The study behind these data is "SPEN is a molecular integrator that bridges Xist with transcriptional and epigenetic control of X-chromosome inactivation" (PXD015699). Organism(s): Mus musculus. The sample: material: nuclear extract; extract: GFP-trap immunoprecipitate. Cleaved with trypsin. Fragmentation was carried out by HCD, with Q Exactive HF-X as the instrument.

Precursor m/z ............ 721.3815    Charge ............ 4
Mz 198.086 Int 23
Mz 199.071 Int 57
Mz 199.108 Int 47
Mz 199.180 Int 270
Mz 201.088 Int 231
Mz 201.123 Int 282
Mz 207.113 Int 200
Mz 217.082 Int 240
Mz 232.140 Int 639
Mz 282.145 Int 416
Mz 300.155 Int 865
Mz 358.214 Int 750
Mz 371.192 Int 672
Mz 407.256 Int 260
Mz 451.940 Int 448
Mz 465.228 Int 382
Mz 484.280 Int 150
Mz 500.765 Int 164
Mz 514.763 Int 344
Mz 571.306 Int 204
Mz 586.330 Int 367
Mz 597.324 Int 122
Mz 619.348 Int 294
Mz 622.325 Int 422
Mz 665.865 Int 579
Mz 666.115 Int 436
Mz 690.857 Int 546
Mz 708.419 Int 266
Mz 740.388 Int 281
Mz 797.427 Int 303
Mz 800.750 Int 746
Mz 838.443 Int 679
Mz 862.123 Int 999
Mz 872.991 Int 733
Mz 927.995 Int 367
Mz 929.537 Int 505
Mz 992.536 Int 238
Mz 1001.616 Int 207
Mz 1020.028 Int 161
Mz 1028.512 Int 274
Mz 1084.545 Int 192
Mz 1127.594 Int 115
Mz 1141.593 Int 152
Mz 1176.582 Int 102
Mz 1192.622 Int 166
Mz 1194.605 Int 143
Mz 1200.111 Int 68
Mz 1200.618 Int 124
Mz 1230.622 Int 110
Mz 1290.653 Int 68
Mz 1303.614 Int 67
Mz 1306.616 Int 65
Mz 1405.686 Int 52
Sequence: [+42.0106]-ASVALSEAEKVYIVHGVQEDLRVDGR, very high
Formula: C125H204N36O42
Calculated monoisotopic mass: 2881.4934 Da
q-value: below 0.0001
Source protein: Exosome complex exonuclease RRP42 (Exosc7, Q9D0M0)
Position in protein: 2-27
Measured neutral mass: 2881.497 Da
Order not shown by the fragments: A1-S2, E7-K10, G16-D20, L21-D24, G25-R26
Fragment annotation:
  201.088 b2
  232.140 y2
  282.145 b3-H2O
  300.155 b3
  358.214 y6^2
  371.192 b4
  484.280 b5
  514.763 b10^2
  571.306 b6
  622.325 y11^2
  690.857 y12^2
  740.388 y13^2
  927.995 y16^2
  1028.512 b10
  1084.545 b20^2
  1127.594 b11
  1200.111 y21^2
  1200.618 y21^2+i
  1290.653 b12